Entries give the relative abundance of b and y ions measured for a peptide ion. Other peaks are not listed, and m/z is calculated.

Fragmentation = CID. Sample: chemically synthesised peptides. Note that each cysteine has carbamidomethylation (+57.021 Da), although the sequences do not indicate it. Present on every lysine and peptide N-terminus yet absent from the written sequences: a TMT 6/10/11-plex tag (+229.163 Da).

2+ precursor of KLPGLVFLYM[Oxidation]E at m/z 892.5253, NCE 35
	295.096|4 "y2"
	458.159|10 "y3"
	484.339|11 "b5++"
	533.873|28 "b6++"
	571.243|5 "y4"
	587.428|13 "b1"
	607.407|73 "b7++"
	663.949|100 "b8++"
	700.512|21 "b2"
	718.312|7 "y5"
	745.481|73 "b9++"
	817.380|2 "y6"
	818.999|31 "b10++"
	854.586|2 "b4"
	967.670|13 "b5"
	1066.739|34 "b6"
	1084.538|14 "y9"
	1197.622|4 "y10"
	1213.807|23 "b7"
	1326.891|31 "b8"
	1489.955|12 "b9"

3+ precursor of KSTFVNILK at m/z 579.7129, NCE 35
	294.218|2 "b1++"
	337.734|2 "b2++"
	376.276|24 "y1"
	388.258|16 "b3++"
	461.792|31 "b4++"
	489.360|57 "y2"
	511.326|51 "b5++"
	532.339|2 "y7++"
	568.347|100 "b6++"
	587.428|1 "b1"
	602.444|15 "y3"
	624.889|68 "b7++"
	681.431|21 "b8++"
	716.487|30 "y4"
	775.508|2 "b3"
	815.555|8 "y5"
	922.576|3 "b4"
	962.624|3 "y6"
	1021.645|3 "b5"
	1063.671|1 "y7"
	1135.688|2 "b6"

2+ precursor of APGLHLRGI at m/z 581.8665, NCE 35
	229.658|3 "y4++"
	301.207|38 "b1"
	345.224|3 "y3"
	353.216|26 "b5++"
	409.758|9 "b6++"
	431.767|11 "y8++"
	455.282|4 "b3"
	458.309|5 "y4"
	487.809|54 "b7++"
	516.319|8 "b8++"
	568.366|21 "b4"
	595.367|6 "y5"
	705.424|13 "b5"
	708.452|2 "y6"
	765.473|3 "y7"
	818.509|5 "b6"
	862.526|100 "y8"

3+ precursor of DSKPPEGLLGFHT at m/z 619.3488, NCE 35
	257.124|9 "y2"
	345.197|10 "b1"
	395.247|15 "b3++"
	404.193|2 "y3"
	432.229|2 "b2"
	443.774|4 "b4++"
	461.214|4 "y4"
	485.753|2 "y9++"
	534.280|1 "y10++"
	556.821|16 "b6++"
	574.298|23 "y5"
	641.874|27 "b8++"
	698.416|27 "b9++"
	712.909|1 "y11++"
	726.927|81 "b10++"
	744.404|4 "y7"
	756.425|4 "y12++"
	789.487|6 "b3"
	800.461|100 "b11++"
	868.990|2 "b12++"
	1067.552|3 "y10"

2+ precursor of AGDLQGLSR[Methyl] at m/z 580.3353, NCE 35
	189.135|5 "y1"
	276.167|1 "y2"
	301.207|6 "b1"
	358.229|5 "b2"
	401.725|3 "y7++"
	446.272|6 "y4"
	473.256|100 "b3"
	574.331|1 "y5"
	586.340|4 "b4"
	687.415|87 "y6"
	714.398|14 "b5"
	771.420|16 "b6"
	802.442|4 "y7"
	859.463|12 "y8"
	884.504|17 "b7"
	971.536|15 "b8"

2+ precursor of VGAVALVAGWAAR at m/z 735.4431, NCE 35
	246.156|1 "y2"
	317.193|2 "y3"
	329.239|26 "b1"
	386.260|26 "b2"
	457.297|51 "b3"
	457.764|9 "y9++"
	503.272|4 "y4"
	507.298|5 "y10++"
	542.817|4 "y11++"
	556.366|47 "b4"
	560.294|16 "y5"
	627.403|54 "b5"
	631.331|26 "y6"
	730.399|4 "y7"
	740.487|34 "b6"
	839.555|47 "b7"
	843.484|32 "y8"
	910.592|24 "b8"
	914.521|65 "y9"
	967.614|38 "b9"
	1013.589|42 "y10"
	1084.626|16 "y11"
	1141.648|100 "y12"
	1153.693|6 "b10"
	1224.730|9 "b11"
	1295.767|9 "b12"

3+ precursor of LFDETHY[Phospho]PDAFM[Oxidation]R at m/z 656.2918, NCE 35
	322.154|1 "y2"
	343.254|4 "b1"
	376.673|14 "y6++"
	469.223|6 "y3"
	486.753|67 "b6++"
	490.323|4 "b2"
	498.188|3 "y7++"
	540.260|31 "y4"
	566.718|19 "y8++"
	605.350|48 "b3"
	608.268|100 "b7++"
	617.242|35 "y9++"
	681.763|11 "y10++"
	714.308|43 "b9++"
	734.392|39 "b4"
	739.276|3 "y11++"
	749.826|13 "b10++"
	752.340|77 "y6"
	812.811|2 "y12++"
	823.360|7 "b11++"
	835.440|35 "b5"
	896.878|6 "b12++"
	972.499|4 "b6"
	995.369|16 "y7"
	1215.528|2 "b7"

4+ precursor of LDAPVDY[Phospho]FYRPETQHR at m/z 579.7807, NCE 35
	312.178|4 "y2"
	384.193|2 "y6++"
	458.281|5 "b2"
	462.244|7 "y7++"
	492.886|3 "y10+++"
	529.318|59 "b3"
	531.228|46 "y11+++"
	541.284|2 "y4"
	543.776|13 "y8++"
	564.251|2 "y12+++"
	596.602|36 "y13+++"
	617.310|7 "y9++"
	620.281|4 "y14+++"
	626.371|2 "b4"
	714.668|1 "b15+++"
	725.440|15 "b5"
	738.825|24 "y10++"
	767.379|2 "y6"
	775.368|2 "b10++"
	796.338|100 "y11++"
	840.466|2 "b6"
	845.872|22 "y12++"
	894.399|2 "y13++"
	1083.496|1 "b7"

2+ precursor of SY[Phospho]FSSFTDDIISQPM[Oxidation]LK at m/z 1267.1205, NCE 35
	376.276|16 "y1"
	489.360|12 "y2"
	560.232|4 "b2"
	587.857|1 "y8++"
	636.395|2 "y3"
	707.300|15 "b3"
	733.448|100 "y4"
	794.332|5 "b4"
	826.942|2 "y12++"
	861.507|14 "y5"
	881.364|4 "b5"
	913.974|2 "y14++"
	948.539|58 "y6"
	987.508|2 "y15++"
	1028.433|9 "b6"
	1061.623|26 "y7"
	1109.023|3 "y16++"
	1129.480|6 "b7"
	1174.707|40 "y8"
	1244.507|67 "b8"
	1289.734|36 "y9"
	1359.534|65 "b9"
	1404.761|10 "y10"
	1472.618|32 "b10"
	1505.808|12 "y11"
	1585.703|61 "b11"
	1652.877|7 "y12"
	1672.734|4 "b12"
	1739.909|4 "y13"
	1800.793|32 "b13"
	1826.941|2 "y14"
	1897.846|1 "b14"
	1974.009|2 "y15"

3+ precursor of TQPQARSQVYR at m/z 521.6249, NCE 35
	175.119|19 "y1"
	326.674|1 "y5++"
	331.218|9 "b1"
	338.182|9 "y2"
	404.725|4 "y6++"
	437.251|9 "y3"
	440.243|7 "y7++"
	456.267|18 "b6++"
	459.276|59 "b2"
	499.783|22 "b7++"
	504.273|13 "y8++"
	552.799|19 "y9++"
	556.329|3 "b3"
	563.812|70 "b8++"
	565.309|16 "y4"
	613.346|82 "b9++"
	616.828|13 "y10++"
	652.341|32 "y5"
	684.388|12 "b4"
	694.878|100 "b10++"
	755.425|6 "b5"

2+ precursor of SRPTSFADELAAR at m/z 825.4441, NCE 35
	317.193|3 "y3"
	430.277|23 "y4"
	473.303|10 "b2"
	546.288|24 "b8++"
	559.320|89 "y5"
	610.809|21 "b9++"
	667.351|19 "b10++"
	671.404|2 "b4"
	674.347|4 "y6"
	702.870|18 "b11++"
	738.388|23 "b12++"
	745.384|3 "y7"
	892.452|3 "y8"
	905.504|2 "b6"
	976.541|4 "b7"
	979.484|3 "y9"
	1091.568|100 "b8"
	1177.585|37 "y11"
	1220.611|15 "b9"
	1333.695|3 "b10"
	1404.732|5 "b11"
	1475.769|13 "b12"

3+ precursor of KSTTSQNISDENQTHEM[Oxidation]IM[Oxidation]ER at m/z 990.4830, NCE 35
	603.348|21 "b7++"
	659.890|11 "b8++"
	703.406|5 "b9++"
	711.316|5 "y5"
	725.308|5 "y11++"
	760.920|32 "b10++"
	825.441|16 "b11++"
	840.359|11 "y6"
	882.462|16 "b12++"
	946.492|26 "b13++"
	963.588|100 "b5"
	1065.545|21 "b15++"
	1078.466|5 "y8"
	1130.066|26 "b16++"
	1203.584|5 "b17++"
	1318.773|5 "b8"
	1320.567|5 "y10"
	1398.165|11 "b20++"
	1520.832|16 "b10"
	1651.669|5 "y13"

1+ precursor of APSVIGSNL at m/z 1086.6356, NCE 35
	301.207|2 "b1"
	398.260|1 "b2"
	485.292|28 "b3"
	503.282|9 "y5"
	584.361|84 "b4"
	602.351|4 "y6"
	697.445|100 "b5"
	754.466|36 "b6"
	786.436|99 "y8"
	841.498|40 "b7"
	955.541|69 "b8"

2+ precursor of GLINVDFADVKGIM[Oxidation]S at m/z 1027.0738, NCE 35
	400.276|13 "b2"
	513.360|13 "b3"
	627.403|20 "b4"
	726.471|20 "b5"
	780.449|7 "y5"
	815.982|67 "b11++"
	841.498|73 "b6"
	844.493|33 "b12++"
	879.517|40 "y6"
	901.035|100 "b13++"
	974.553|53 "b14++"
	988.567|13 "b7"
	1059.604|7 "b8"
	1174.631|73 "b9"
	1212.650|33 "y9"
	1273.699|7 "b10"
	1327.677|13 "y10"
	1540.788|7 "y12"